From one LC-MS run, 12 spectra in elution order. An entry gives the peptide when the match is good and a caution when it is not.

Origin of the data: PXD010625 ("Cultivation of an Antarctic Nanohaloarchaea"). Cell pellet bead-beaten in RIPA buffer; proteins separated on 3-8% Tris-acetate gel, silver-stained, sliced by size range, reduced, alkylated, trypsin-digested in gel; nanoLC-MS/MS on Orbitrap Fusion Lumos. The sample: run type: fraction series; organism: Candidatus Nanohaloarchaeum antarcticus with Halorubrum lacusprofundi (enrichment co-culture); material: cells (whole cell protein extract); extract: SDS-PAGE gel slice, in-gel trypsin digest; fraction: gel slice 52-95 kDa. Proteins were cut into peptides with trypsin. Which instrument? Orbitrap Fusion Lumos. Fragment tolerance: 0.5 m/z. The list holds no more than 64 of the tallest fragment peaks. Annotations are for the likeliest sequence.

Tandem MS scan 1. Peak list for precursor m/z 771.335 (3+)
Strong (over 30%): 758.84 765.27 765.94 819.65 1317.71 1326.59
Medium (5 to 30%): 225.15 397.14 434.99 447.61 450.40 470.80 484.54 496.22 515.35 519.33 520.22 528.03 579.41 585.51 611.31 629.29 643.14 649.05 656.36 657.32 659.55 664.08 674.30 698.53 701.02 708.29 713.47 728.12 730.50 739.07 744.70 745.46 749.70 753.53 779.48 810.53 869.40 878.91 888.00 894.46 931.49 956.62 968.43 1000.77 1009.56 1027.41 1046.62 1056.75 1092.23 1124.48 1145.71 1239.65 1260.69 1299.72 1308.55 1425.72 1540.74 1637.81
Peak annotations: 765.27 = precursor-H2O+++; 819.65 = y14++; 1326.59 = y11+; 1056.75 = y18++; 1637.81 = y14+; 434.99 = b12+++ or b8-H2O++; 931.49 = b17++; 779.48 = y6+; 708.29 = y5+; 1239.65 = y10+; 657.32 = b6-NH3+; 894.46 = y7+; 888.00 = y15++; 753.53 = b7-H2O+; 1009.56 = y8+; 1124.48 = y9+; 519.33 = b5-H2O+; 878.91 = y15-H2O++; 579.41 = y4+; 611.31 = y10-H2O++; 713.47 = y12++; 585.51 = b11-H2O++; 1425.72 = y12+; 810.53 = y14-H2O++; 869.40 = b8-NH3+; 1092.23 = y19++; 664.08 = y11++; 968.43 = b9-NH3+; 656.36 = b6-H2O+; 674.30 = b6+; 956.62 = y16++; 1540.74 = y13+; 528.03 = b10-H2O++; 1308.55 = y11-H2O+; 450.40 = y3+
Hits:
* QAAEHHPDVSDDDDAEERFK as its M+1 isotope	99%
Chemical formula: C95H139N29O39 | Bonds covered: 16 of 19 | Order taken from the database: A3-E4, R18-K20

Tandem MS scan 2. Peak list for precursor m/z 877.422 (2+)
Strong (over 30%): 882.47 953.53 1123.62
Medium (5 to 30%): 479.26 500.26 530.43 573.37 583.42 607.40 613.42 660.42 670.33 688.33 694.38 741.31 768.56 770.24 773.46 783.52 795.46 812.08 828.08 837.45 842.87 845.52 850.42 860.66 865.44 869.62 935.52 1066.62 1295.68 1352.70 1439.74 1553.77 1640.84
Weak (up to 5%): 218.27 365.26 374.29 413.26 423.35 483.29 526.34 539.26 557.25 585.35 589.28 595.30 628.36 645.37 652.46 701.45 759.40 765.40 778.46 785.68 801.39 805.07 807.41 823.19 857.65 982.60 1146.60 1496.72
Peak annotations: 953.53 = y9+; 882.47 = y8+; 1123.62 = y11+; 1352.70 = y13+; 1295.68 = y12+; 795.46 = y7+; 694.38 = y6+; 1066.62 = y10+; 1553.77 = y16+; 670.33 = b8-H2O+; 1439.74 = y14+; 935.52 = y9-H2O+; 479.26 = y4+; 660.42 = a8+; 688.33 = b8+; 773.46 = a9+; 865.44 = y8-NH3+; 607.40 = y5+; 613.42 = b7-H2O+; 1640.84 = y17+; 783.52 = b9-H2O+; 801.39 = b9+; 589.28 = y5-H2O+; 1496.72 = y15+; 778.46 = y7-NH3+; 365.26 = y3+; 218.27 = y2+; 374.29 = a5+
Hits:
* ISGGSGD[Carbamidomethyl]GIASTSQNFAK	90%
Chemical formula: C72H116N22O29 | Bonds covered: 16 of 17 | Order taken from the database: A17-K18

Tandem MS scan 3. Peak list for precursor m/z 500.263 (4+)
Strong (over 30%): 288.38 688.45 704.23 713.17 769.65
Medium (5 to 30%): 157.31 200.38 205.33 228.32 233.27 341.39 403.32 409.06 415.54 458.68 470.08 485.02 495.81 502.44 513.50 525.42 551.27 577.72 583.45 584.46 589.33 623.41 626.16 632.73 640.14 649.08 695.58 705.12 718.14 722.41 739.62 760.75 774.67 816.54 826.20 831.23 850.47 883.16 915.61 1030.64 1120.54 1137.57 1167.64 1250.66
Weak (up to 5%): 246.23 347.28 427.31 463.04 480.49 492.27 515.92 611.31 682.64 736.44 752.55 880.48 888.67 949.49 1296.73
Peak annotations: 769.65 = y12++; 713.17 = y11++; 288.38 = y2+; 688.45 = y5+; 584.46 = y9++; 589.33 = y14+++; 649.08 = y10++; 826.20 = y13++; 816.54 = y6+; 458.68 = y7++; 513.50 = y12+++; 502.44 = y4+; 883.16 = y14++; 1030.64 = y8+; 551.27 = y13+++; 915.61 = y7+; 739.62 = b12-H2O++; 403.32 = y3+; 495.81 = precursor-H2O++++; 233.27 = b2+; 1167.64 = y9+; 1296.73 = y10+; 949.49 = b8-H2O+; 515.92 = y8++; 347.28 = b3+
Hits:
* TMNLIQEHDVKWVDLR as its M+1 isotope	99%
Chemical formula: C88H141N25O26S | Bonds covered: 13 of 15 | Order taken from the database: T1-M2, L15-R16

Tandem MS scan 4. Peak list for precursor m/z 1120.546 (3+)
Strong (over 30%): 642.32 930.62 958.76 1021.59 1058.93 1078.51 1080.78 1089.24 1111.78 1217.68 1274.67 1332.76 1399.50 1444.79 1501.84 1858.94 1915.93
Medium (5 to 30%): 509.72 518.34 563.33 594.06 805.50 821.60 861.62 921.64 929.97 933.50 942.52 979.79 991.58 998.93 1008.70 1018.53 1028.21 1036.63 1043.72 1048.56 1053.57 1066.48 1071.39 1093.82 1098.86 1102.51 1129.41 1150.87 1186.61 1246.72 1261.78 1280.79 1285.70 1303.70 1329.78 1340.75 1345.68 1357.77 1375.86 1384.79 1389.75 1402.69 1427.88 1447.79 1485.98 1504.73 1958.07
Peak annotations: 1217.68 = y11+; 1858.94 = y17+; 1058.93 = y29+++; 1111.78 = b20-H2O++; 1399.50 = y26++; 642.32 = b5-H2O+; 1021.59 = y9+; 1332.76 = y12+; 1078.51 = y20++; 1501.84 = b13+; 1447.79 = y13+; 929.97 = y17++; 1186.61 = b10-H2O+; 979.79 = y18++; 563.33 = b4+; 1402.69 = b12+; 518.34 = y4+; 1018.53 = b8+; 1303.70 = b11+; 933.50 = y26+++; 805.50 = y7+; 1285.70 = b11-H2O+; 509.72 = b8++; 1958.07 = y18+; 1384.79 = b12-H2O+
Hits:
* [Carbamidomethyl]-KFDDPTQEVSVVVPADKDDPVSESAEPVFR	10%
* KFD[Carbamidomethyl]DPTQEVSVVVPADKDDPVSESAEPVFR	10%
* KFDD[Carbamidomethyl]PTQEVSVVVPADKDDPVSESAEPVFR	10%

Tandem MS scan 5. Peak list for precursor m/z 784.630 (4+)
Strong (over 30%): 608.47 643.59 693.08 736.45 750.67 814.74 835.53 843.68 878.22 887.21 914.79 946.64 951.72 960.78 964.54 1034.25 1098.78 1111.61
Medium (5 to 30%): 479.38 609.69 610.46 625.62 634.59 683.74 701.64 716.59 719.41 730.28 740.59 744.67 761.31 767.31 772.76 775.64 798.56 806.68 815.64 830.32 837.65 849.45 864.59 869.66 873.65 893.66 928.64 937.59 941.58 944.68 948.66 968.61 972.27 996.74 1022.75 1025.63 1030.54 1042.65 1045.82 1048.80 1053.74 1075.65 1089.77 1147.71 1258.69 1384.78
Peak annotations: 878.22 = y23+++; 835.53 = y7+; 1111.61 = y9+; 964.54 = y8+; 736.45 = y6+; 951.72 = y16++; 843.68 = b22+++ or y14-H2O++; 608.47 = y5+; 719.41 = y6-NH3+; 1258.69 = y10+; 479.38 = y4+; 1147.71 = b10+
Hits:
* KPYDMKDVIGSVVD[Carbamidomethyl]EGSFFEVQENFAK	15%
* KPYDMKDVIGSVVDE[Carbamidomethyl]GSFFEVQENFAK	10%
* KPYD[Carbamidomethyl]MKDVIGSVVDEGSFFEVQENFAK	10%
* KPYDMKD[Carbamidomethyl]VIGSVVDEGSFFEVQENFAK	10%

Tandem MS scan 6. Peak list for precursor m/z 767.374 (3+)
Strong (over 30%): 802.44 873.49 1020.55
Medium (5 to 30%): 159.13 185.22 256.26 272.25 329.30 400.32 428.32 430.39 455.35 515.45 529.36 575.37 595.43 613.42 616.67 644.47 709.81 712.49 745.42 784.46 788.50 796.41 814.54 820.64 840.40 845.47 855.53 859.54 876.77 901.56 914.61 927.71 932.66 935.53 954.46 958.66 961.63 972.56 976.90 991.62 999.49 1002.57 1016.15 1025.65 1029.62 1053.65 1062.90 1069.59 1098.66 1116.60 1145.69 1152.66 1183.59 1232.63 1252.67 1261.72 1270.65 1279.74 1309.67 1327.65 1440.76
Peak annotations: 802.44 = y8+; 873.49 = y9+; 1020.55 = y10+; 1098.66 = b13-H2O+; 529.36 = y5+; 1327.65 = y13+; 644.47 = y6+; 329.30 = y3+; 859.54 = b10+; 745.42 = y7+; 1183.59 = y11+; 1270.65 = y12+; 784.46 = y8-H2O+; 712.49 = b9+; 855.53 = y9-H2O+; 400.32 = y4+; 972.56 = b11+; 1309.67 = y13-H2O+; 1029.62 = b12+; 1261.72 = b14-H2O+; 1002.57 = y10-H2O+; 1116.60 = b13+; 256.26 = b3+; 1440.76 = y14+; 958.66 = y19++; 515.45 = b12++; 185.22 = b2+; 1279.74 = b14+; 455.35 = b6+; 1252.67 = y12-H2O+; 613.42 = b8+; 595.43 = b8-H2O+; 1025.65 = b22-H2O++; 430.39 = b10++
Hits:
* ALAAGASAVM[Oxidation]LGSYFAGTDEAPGR as its M+1 isotope	99%
Chemical formula: C99H155N27O34S | Bonds covered: 18 of 23 | Order taken from the database: A1-L2, A4-G5, S7-A8, P22-R24

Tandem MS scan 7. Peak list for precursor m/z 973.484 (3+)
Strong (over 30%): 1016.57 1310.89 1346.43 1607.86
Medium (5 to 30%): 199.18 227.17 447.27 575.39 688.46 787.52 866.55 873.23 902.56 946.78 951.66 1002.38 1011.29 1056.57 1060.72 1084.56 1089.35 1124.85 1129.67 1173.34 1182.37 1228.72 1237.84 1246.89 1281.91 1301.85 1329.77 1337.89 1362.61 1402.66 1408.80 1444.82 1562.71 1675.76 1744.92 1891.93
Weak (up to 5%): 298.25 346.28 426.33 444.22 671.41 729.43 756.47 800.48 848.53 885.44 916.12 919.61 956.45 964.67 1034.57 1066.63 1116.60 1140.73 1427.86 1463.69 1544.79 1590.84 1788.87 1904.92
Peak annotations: 1346.43 = y26++; 1310.89 = y25++; 1016.57 = y10+; 1607.86 = y15+; 1129.67 = y11+; 1444.82 = y14+; 1246.89 = y23++; 1124.85 = y21++; 1744.92 = y16+; 199.18 = a2+; 1182.37 = y22++; 1329.77 = y13+; 1089.35 = y20++; 787.52 = y8+; 688.46 = y7+; 902.56 = y9+; 227.17 = b2+; 1228.72 = y12+; 1281.91 = y24++; 1891.93 = y17+; 575.39 = y6+; 873.23 = y16++; 946.78 = y17++; 1237.84 = y23-H2O++; 1011.29 = y18++; 1301.85 = y25-H2O++; 1060.72 = y19++; 1402.66 = y27++; 447.27 = y5+; 951.66 = b18++; 1173.34 = y22-H2O++; 671.41 = y7-NH3+; 346.28 = y4+; 1788.87 = b17+; 885.44 = y9-NH3+; 1427.86 = y14-NH3+; 298.25 = b3+; 426.33 = b5+; 1590.84 = y15-NH3+
Hits:
* IIAGAEDAGVEFHYDTVINDVIQTGGGR as its M+1 isotope	99%
Chemical formula: C127H197N35O44 | Bonds covered: 24 of 27 | Order taken from the database: G25-R28

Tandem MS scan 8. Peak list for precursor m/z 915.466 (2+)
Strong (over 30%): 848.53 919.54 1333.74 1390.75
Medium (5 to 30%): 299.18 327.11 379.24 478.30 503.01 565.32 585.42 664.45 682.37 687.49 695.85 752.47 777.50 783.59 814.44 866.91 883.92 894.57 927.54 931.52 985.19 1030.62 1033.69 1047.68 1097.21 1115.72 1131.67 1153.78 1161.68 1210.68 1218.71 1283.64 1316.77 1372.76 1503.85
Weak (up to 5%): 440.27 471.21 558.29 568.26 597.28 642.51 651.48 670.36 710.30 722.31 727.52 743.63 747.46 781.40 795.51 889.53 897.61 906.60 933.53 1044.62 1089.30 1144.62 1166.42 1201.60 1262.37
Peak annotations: 1390.75 = y14+; 1333.74 = y13+; 919.54 = y9+; 848.53 = y8+; 1218.71 = y12+; 1503.85 = y15+; 299.18 = a2+; 565.32 = y5+; 327.11 = b2+; 777.50 = y7+; 664.45 = y6+; 1047.68 = y10+; 1161.68 = y11+; 379.24 = y3+; 1372.76 = y14-H2O+; 752.47 = y15++; 1316.77 = y13-NH3+; 478.30 = y4+; 1030.62 = y10-NH3+; 695.85 = y14++; 906.60 = precursor-H2O++; 1201.60 = y12-NH3+; 440.27 = b3+; 1144.62 = y11-NH3+
Hits:
* YYIGN[Deamidated]GNQAALVSVFGR	98%
Chemical formula: C83H124N22O25 | Bonds covered: 13 of 16 | Order taken from the database: F15-R17

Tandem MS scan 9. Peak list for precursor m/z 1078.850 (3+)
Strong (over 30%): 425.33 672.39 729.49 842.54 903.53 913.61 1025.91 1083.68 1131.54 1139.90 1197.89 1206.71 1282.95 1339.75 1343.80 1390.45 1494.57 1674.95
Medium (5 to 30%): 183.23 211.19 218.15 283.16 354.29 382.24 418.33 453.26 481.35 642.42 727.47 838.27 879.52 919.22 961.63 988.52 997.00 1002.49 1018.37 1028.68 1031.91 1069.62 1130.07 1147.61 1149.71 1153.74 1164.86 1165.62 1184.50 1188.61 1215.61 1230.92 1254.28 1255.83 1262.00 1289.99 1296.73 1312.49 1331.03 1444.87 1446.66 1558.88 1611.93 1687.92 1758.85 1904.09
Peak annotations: 1206.71 = y12+; 1197.89 = y22++; 1083.68 = y20++; 1494.57 = y28++; 1282.95 = y24++; 903.53 = y9+; 1343.80 = y13+; 1139.90 = y21++; 1025.91 = y19++; 672.39 = y13++; 642.42 = y6-H2O+ or a6+; 997.00 = y28+++; 1165.62 = b11-H2O+; 1558.88 = y15+; 1312.49 = b12+; 1149.71 = y11+; 727.47 = b7+; 1758.85 = y17+; 1002.49 = y10+; 1444.87 = y14+; 1188.61 = y12-H2O+ or y22-H2O++; 1687.92 = y16+; 838.27 = b15++; 961.63 = y18++; 1254.28 = y23++; 218.15 = y2+ or a2+; 418.33 = y4+; 1446.66 = y27++
Hits:
* NMPLVDGIDLDEYAENTHGFVGADLESLAK as its M+1 isotope	99%
Chemical formula: C141H217N35O50S | Bonds covered: 19 of 29 | Order taken from the database: N1-M2, L4-D6, G22-E26, S27-K30

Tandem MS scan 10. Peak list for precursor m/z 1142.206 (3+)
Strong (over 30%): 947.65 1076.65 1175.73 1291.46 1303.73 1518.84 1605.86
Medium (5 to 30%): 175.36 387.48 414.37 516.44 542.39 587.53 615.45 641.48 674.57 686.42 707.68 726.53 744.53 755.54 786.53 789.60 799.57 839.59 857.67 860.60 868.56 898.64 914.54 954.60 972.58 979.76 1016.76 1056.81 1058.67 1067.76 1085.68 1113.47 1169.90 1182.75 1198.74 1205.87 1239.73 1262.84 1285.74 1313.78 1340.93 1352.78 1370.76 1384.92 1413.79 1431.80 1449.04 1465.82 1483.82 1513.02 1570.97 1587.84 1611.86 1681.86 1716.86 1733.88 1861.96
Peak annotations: 1291.46 = y23++; 1570.97 = y28++; 857.67 = y15++; 1413.79 = y12+; 1449.04 = y26++; 1340.93 = y24++; 1056.81 = y18++; 1113.47 = y19++; 898.64 = y8+; 744.53 = b7+; 707.68 = y12++; 1169.90 = y20++; 726.53 = b7-H2O+; 1513.02 = y27++; 175.36 = y1+; 1262.84 = y22++
Hits:
* IAVDEESVGDALLYYASVDERDDGLYTTTSR as its M+1 isotope	90%
Chemical formula: C147H227N37O57 | Bonds covered: 13 of 30 | Order taken from the database: I1-V3, E6-S7, D10-A11, Y14-A16, S17-D19, E20-D23, G24-S30

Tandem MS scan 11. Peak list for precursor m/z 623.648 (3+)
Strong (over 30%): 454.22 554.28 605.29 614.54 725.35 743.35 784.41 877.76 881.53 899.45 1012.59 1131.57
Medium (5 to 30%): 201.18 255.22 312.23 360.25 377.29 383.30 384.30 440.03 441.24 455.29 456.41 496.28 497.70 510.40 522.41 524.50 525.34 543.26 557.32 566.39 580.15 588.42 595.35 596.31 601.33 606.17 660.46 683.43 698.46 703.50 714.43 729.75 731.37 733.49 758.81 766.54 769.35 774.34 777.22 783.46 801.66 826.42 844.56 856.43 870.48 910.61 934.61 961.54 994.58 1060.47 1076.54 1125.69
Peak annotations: 899.45 = y8+; 1012.59 = y9+; 743.35 = b8+; 784.41 = y7+; 454.22 = b5-H2O+; 554.28 = y5+; 725.35 = b8-H2O+ or y14-H2O++; 614.54 = b7+; 683.43 = y6+; 596.31 = b7-H2O+; 455.29 = y4+; 525.34 = b6-H2O+; 856.43 = b9+; 543.26 = b6+; 312.23 = b3-H2O+; 1125.69 = y10+; 255.22 = y2+; 826.42 = y16++
Hits:
* ESLAAAAELLDTEVAEHV as its M+1 isotope	99%
Chemical formula: C80H130N20O31 | Bonds covered: 11 of 17 | Order taken from the database: E1-S2, L3-A6, A15-E16, H17-V18

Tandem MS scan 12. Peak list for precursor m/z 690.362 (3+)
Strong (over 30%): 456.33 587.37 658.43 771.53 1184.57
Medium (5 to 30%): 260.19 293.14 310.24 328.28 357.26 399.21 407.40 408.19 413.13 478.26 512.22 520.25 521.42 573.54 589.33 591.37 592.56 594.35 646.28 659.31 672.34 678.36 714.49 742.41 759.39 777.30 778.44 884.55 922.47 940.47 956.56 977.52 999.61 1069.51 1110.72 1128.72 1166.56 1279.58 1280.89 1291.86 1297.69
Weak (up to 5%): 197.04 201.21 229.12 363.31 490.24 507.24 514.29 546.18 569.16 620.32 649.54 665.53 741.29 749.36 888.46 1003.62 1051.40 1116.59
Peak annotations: 658.43 = y6+; 771.53 = y7+; 456.33 = y4+; 1184.57 = b10+; 587.37 = y5+; 999.61 = y9+; 759.39 = b7-H2O+; 591.37 = b5+; 777.30 = b7+; 1128.72 = y10+; 884.55 = y8+; 659.31 = y6+ isotope; 520.25 = b4+; 678.36 = b6+; 260.19 = y2+; 940.47 = b8+; 357.26 = b3+; 1297.69 = b11+; 922.47 = b8-H2O+; 1291.86 = y11+; 1069.51 = b9+; 1166.56 = b10-H2O+; 1279.58 = b11-H2O+; 592.56 = b5+ isotope; 778.44 = b7+ isotope; 741.29 = b13++; 229.12 = b2+; 649.54 = b11++; 201.21 = a2+
Hits:
* LDQYASVYEDLLAMPVLK as its M+1 isotope	99%
Chemical formula: C95H150N20O29S | Bonds covered: 14 of 17 | Order taken from the database: L1-D2, P15-V16, L17-K18